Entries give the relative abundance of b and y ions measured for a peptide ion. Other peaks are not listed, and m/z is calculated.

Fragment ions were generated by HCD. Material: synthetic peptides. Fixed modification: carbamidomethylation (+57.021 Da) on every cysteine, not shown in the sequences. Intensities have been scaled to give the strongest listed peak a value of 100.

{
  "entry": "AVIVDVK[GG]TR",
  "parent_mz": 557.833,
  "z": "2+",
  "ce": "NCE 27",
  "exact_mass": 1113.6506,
  "peaks": [[171.113, 33, "b2"], [175.119, 3, "y1"], [276.167, 7, "y2"], [284.197, 40, "b3"], [309.190, 1, "y4++"], [366.704, 2, "y5++"], [383.265, 6, "b4"], [416.238, 8, "y6++"], [472.780, 31, "y7++"], [498.292, 5, "b5"], [518.305, 18, "y3"], [522.314, 2, "y8++"], [597.361, 2, "b6"], [617.373, 23, "y4"], [732.400, 100, "y5"], [831.468, 89, "y6"], [839.499, 1, "b7"], [944.552, 45, "y7"]]
}

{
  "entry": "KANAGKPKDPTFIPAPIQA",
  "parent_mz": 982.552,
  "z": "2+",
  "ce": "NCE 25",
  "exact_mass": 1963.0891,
  "peaks": [[218.114, 17, "y2"], [428.250, 72, "y4"], [570.336, 28, "b6"], [596.340, 100, "y6"], [684.885, 17, "b13++"], [709.424, 11, "y7"], [733.412, 6, "b14++"], [768.930, 28, "b15++"], [817.457, 11, "b16++"], [873.999, 39, "b17++"], [910.510, 28, "b9"], [938.028, 44, "b18++"], [1054.593, 17, "y10"], [1255.679, 6, "b12"], [1368.763, 44, "b13"], [1394.768, 6, "y13"]]
}

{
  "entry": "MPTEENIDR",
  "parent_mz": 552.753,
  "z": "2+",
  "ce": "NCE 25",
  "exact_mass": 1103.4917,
  "peaks": [[175.119, 7, "y1"], [229.101, 8, "b2"], [290.146, 2, "y2"], [330.148, 5, "b3"], [403.230, 1, "y3"], [438.707, 7, "y7++"], [459.191, 2, "b4"], [487.233, 100, "y8++"], [517.273, 5, "y4"], [588.233, 2, "b5"], [646.315, 9, "y5"], [775.358, 7, "y6"], [876.406, 17, "y7"], [930.387, 2, "b8"], [973.458, 15, "y8"]]
}

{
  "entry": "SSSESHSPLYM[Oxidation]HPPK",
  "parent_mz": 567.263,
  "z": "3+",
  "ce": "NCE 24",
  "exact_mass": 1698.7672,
  "peaks": [[175.071, 29, "b2"], [341.218, 35, "y3"], [499.760, 6, "y8++"], [543.276, 6, "y9++"], [611.805, 12, "y10++"], [655.322, 18, "y11++"], [680.285, 24, "b12++"], [719.843, 18, "y12++"], [763.359, 100, "y13++"], [788.376, 6, "y6"], [806.875, 18, "y14++"]]
}

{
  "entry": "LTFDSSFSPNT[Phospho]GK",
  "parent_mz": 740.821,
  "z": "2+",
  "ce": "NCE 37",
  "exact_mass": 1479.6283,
  "peaks": [[147.113, 26, "y1"], [204.134, 24, "y2"], [215.139, 79, "b2"], [596.244, 100, "y5"], [683.276, 53, "y6"], [684.279, 14, "y12++"], [830.344, 21, "y7"], [917.376, 14, "y8"], [1004.408, 29, "y9"], [1119.435, 18, "y10"]]
}

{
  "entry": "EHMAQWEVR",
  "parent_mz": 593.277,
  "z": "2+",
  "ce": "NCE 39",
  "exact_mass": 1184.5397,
  "peaks": [[175.119, 70, "y1"], [267.109, 99, "b2"], [274.187, 61, "y2"], [398.149, 30, "b3"], [403.230, 8, "y3"], [528.756, 5, "y8++"], [589.309, 16, "y4"], [717.368, 20, "y5"], [783.324, 3, "b6"], [788.405, 91, "y6"], [919.445, 100, "y7"]]
}

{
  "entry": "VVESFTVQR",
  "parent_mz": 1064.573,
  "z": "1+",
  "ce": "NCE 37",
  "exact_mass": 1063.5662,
  "peaks": [[175.119, 100, "y1"], [199.144, 86, "b2"], [303.178, 20, "y2"], [328.187, 45, "b3"], [402.246, 20, "y3"], [415.219, 31, "b4"], [503.294, 13, "y4"], [562.287, 6, "b5"], [650.362, 10, "y5"], [663.335, 8, "b6"], [737.394, 72, "y6"], [762.403, 4, "b7"], [866.437, 7, "y7"], [965.505, 5, "y8"]]
}

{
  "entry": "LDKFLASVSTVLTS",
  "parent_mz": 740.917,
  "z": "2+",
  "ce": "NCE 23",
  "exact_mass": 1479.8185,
  "peaks": [[106.050, 1, "y1"], [207.098, 77, "y2"], [229.118, 2, "b2"], [320.182, 36, "y3"], [357.213, 7, "b3"], [419.250, 6, "y4"], [481.271, 1, "b9++"], [504.282, 7, "b4"], [520.298, 5, "y5"], [531.795, 5, "b10++"], [581.329, 27, "b11++"], [607.330, 28, "y6"], [617.366, 30, "b5"], [637.871, 30, "b12++"], [684.374, 2, "y13++"], [688.403, 100, "b6"], [706.398, 7, "y7"], [775.435, 13, "b7"], [793.430, 12, "y8"], [864.467, 9, "y9"], [874.503, 38, "b8"], [961.535, 6, "b9"], [977.551, 2, "y10"], [1062.583, 10, "b10"], [1161.651, 39, "b11"], [1274.735, 38, "b12"]]
}

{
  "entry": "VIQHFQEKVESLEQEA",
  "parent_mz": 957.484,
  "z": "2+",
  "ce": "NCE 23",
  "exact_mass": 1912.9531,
  "peaks": [[213.160, 3, "b2"], [219.098, 2, "y2"], [341.218, 6, "b3"], [347.156, 19, "y3"], [476.199, 13, "y4"], [478.277, 9, "b4"], [589.283, 5, "y5"], [625.346, 11, "b5"], [663.346, 1, "b11++"], [676.315, 9, "y6"], [718.849, 1, "y12++"], [719.888, 6, "b12++"], [753.404, 8, "b6"], [784.409, 14, "b13++"], [787.378, 15, "y13++"], [848.439, 51, "b14++"], [851.408, 15, "y14++"], [882.447, 10, "b7"], [904.426, 14, "y8"], [907.950, 3, "y15++"], [912.960, 100, "b15++"], [1010.542, 6, "b8"], [1032.521, 5, "y9"], [1109.610, 8, "b9"], [1161.563, 3, "y10"], [1238.653, 12, "b10"], [1289.622, 4, "y11"], [1325.685, 4, "b11"], [1436.690, 5, "y12"], [1438.769, 12, "b12"], [1567.812, 10, "b13"], [1573.749, 4, "y13"]]
}

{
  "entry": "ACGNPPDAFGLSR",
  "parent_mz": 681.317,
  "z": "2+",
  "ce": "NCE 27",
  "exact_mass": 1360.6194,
  "peaks": [[175.119, 2, "y1"], [232.075, 32, "b2"], [262.151, 4, "y2"], [289.096, 6, "b3"], [403.139, 29, "b4"], [431.725, 2, "y8++"], [432.257, 6, "y4"], [480.251, 100, "y9++"], [500.192, 4, "b5"], [537.272, 2, "y10++"], [565.783, 1, "y11++"], [579.325, 6, "y5"], [645.798, 2, "y12++"], [650.362, 7, "y6"], [765.389, 4, "y7"], [862.442, 26, "y8"], [930.377, 1, "b9"], [959.495, 100, "y9"], [1073.537, 5, "y10"], [1130.559, 22, "y11"]]
}

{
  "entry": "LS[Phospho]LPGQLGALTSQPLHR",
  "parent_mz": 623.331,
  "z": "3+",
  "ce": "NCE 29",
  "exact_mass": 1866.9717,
  "peaks": [[175.119, 7, "y1"], [261.661, 3, "y4++"], [281.090, 3, "b2"], [312.178, 3, "y2"], [419.730, 3, "y7++"], [522.315, 26, "y4"], [540.301, 5, "y10++"], [596.844, 5, "y11++"], [650.373, 5, "y5"], [689.383, 6, "y13++"], [737.405, 17, "y6"], [737.910, 100, "y14++"], [794.452, 8, "y15++"], [838.453, 25, "y7"], [951.537, 17, "y8"], [1022.574, 5, "y9"], [1079.596, 13, "y10"], [1192.680, 6, "y11"]]
}